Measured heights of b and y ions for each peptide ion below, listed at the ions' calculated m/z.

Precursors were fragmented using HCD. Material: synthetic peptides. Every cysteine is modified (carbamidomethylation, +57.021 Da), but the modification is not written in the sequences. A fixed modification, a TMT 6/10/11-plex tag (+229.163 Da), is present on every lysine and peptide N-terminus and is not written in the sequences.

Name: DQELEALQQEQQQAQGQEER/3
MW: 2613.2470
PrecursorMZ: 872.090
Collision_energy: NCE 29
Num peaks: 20
175.119 90 y1
433.204 340 y3
561.263 90 y4
602.298 220 b3
618.284 849 y5
715.382 280 b4
746.343 579 y6
817.380 689 y7
844.425 599 b5
915.462 999 b6
945.438 480 y8
1028.546 939 b7
1073.497 340 y9
1156.605 629 b8
1201.556 270 y10
1284.663 200 b9
1330.598 120 y11
1413.706 210 b10
1458.657 120 y12
1541.765 90 b11

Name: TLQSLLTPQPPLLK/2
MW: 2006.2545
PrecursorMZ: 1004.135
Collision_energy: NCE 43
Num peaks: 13
331.218 519 b1
376.276 709 y1
444.302 340 b2
489.360 330 y2
572.361 480 b3
602.444 100 y3
659.393 609 b4
699.497 260 y4
772.477 460 b5
796.549 999 y5
885.561 360 b6
986.608 190 b7
1021.661 130 y7

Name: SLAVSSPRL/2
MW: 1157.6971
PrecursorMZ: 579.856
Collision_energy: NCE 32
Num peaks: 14
132.102 52 y1
317.202 468 b1
385.256 208 y3
430.286 395 b2
472.288 94 y4
501.323 468 b3
514.309 999 b8(2+)
559.320 270 y5
600.392 593 b4
658.388 239 y6
687.424 395 b5
729.425 416 y7
774.456 614 b6
842.509 291 y8